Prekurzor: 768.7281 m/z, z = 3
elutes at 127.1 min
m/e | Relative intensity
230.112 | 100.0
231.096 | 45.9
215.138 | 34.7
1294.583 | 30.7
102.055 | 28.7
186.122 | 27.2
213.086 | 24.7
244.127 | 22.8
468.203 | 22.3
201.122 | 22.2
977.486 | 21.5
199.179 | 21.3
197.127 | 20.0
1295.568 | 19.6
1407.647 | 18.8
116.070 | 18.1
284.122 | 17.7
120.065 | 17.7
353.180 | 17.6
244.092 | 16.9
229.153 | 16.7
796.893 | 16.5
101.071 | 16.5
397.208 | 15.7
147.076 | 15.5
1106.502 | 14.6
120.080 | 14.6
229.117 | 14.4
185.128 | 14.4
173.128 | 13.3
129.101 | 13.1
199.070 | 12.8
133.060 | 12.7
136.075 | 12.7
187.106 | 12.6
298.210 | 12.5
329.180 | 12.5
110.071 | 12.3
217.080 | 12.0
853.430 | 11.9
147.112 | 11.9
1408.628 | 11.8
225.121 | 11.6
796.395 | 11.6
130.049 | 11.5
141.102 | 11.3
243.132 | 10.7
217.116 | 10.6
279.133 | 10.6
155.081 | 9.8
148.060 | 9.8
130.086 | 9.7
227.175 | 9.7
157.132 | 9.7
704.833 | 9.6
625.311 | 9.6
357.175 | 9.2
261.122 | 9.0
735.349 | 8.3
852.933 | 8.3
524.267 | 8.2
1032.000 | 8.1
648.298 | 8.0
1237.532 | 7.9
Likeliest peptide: ELQDIIAILGMEELSEEDKK picked at isotope +1
Match probability: 90%
Close rivals: n/a
PTMs: none | Chemical formula: C99H167N23O37S | Calculated mass: 2302.1614 Da | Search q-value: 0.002 | From protein: ATP synthase subunit beta (atpD, A0ABX6J4I0) | Protein positions: 371-390 | Stretches of unproven order: E1-L2, Q3-I5, A7-I8, G10-M11, E13-L14, S15-K19
Identified fragments:
m/z 147.112: y1
m/z 735.349: y6
m/z 977.486: y8
m/z 1106.502: y9
m/z 1294.583: y11
m/z 1407.647: y12
m/z 796.395: y14++
m/z 852.933: y15++
m/z 243.132: b2
m/z 129.101: y1-H2O
m/z 130.086: y1-NH3
m/z 187.106: y3-NH3++
m/z 225.121: b2-H2O
m/z 353.180: b3-H2O
m/z 468.203: b4-H2O
m/z 102.055: a1
m/z 215.138: a2
m/z 298.210: IIA internal
m/z 357.175: LQD internal
m/z 101.071: Q immonium
m/z 796.893: y14++ M+1
m/z 853.430: y15++ M+1

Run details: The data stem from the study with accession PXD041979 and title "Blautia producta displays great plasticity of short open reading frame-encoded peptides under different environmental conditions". Species sampled: Blautia producta ATCC 27340 = DSM 2950. Sample details: strain: DSM 2950; genome: CP039126; material: cells; time: exponential phase; medium: YCFA; extract: low-molecular-weight fraction, basic depletion (ACN/TEAB). The enzyme used for digestion was trypsin. Frag. method: HCD.